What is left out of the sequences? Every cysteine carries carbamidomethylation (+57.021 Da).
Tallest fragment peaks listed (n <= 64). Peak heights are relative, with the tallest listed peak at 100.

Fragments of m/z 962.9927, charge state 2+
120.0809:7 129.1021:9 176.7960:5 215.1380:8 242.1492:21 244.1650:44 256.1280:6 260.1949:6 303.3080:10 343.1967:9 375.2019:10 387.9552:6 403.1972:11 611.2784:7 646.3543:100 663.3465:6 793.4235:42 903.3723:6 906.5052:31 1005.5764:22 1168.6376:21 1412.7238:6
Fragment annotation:
244.1650 y2 +PK
646.3543 y6
793.4235 y7 +F
906.5052 y8 +L
1005.5764 y9 +V
1168.6376 y10 +Y
242.1492 b3 +GAL
343.1967 b4 +T
129.1021 y1-H2O
611.2784 b7-NH3
215.1380 internal LT
256.1280 internal PTG
403.1972 internal FPTG
120.0809 Imm-F
Top candidate: GALTGNNEYVLFPTGFPK [0.90]
Mods: none | Calculated monoisotopic mass: 1923.9731 Da | Precursor error: -1.2 ppm | Species: Stylophora pistillata | Stretches of unproven order: G1-L3, G5-E8, P13-F16, P17-K18

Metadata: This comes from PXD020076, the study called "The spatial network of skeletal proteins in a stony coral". The sample was obtained from Stylophora pistillata. Conditions of this sample: material: skeleton (cleaned skeletal powder); treatment: BS3 cross-linking; extract: EDTA-soluble skeletal organic matrix. Digestion enzyme: trypsin. The data come from Q Exactive HF.